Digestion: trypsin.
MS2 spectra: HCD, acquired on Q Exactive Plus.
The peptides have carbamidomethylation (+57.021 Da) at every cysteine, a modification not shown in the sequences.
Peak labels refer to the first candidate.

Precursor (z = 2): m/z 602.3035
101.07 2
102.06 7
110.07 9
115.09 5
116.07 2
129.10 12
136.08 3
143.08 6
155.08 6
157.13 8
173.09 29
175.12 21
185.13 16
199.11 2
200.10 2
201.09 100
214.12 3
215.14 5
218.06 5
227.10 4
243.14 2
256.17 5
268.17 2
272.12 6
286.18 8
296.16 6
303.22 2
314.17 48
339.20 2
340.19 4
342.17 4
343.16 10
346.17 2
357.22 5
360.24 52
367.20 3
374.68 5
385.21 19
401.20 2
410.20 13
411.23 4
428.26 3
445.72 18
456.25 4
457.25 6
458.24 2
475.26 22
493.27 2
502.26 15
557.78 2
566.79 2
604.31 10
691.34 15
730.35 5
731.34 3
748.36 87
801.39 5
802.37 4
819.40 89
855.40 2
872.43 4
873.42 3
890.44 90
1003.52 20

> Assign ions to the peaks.
201.09 = b2; 890.44 = y9; 819.40 = y8; 748.36 = y7; 360.24 = y3; 314.17 = b3; 173.09 = a2; 475.26 = y4; 175.12 = y1; 1003.52 = y10; 385.21 = b4; 445.72 = y9(2+); 185.13 = internal IA; 691.34 = y6; 502.26 = y10(2+); 410.20 = y8(2+); 604.31 = y5; 157.13 = internal IA-28; 286.18 = a3; 102.06 = E immonium; 457.25 = y4-18; 296.16 = b3-18; 143.08 = internal AA; 115.09 = internal AA-28; 256.17 = internal IAA; 215.14 = internal EI-28; 730.35 = y7-18; 374.68 = y7(2+); 357.22 = a4; 801.39 = y8-18; 872.43 = y9-18; 456.25 = b5; 802.37 = y8-17; 873.42 = y9-18 M+1; 731.34 = y7-18 M+1; 367.20 = b4-18; 428.26 = a5; 401.20 = y8-18(2+); 557.78 = y11-18(2+); 200.10 = internal AAG; 243.14 = internal EI; 458.24 = y4-17; 566.79 = y11(2+); 303.22 = y2; 346.17 = y6(2+)

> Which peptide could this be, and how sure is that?
AEIAAGSEN[Deamidated]GKR
Est. probability: 99%

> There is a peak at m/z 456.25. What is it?
At m/z 456.25: b5, corresponding to the first 5 residues (AEIAA), charge 1+.

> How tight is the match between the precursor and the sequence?
The calculated m/z equals 602.3018; accordingly, the error equals +2.8 ppm.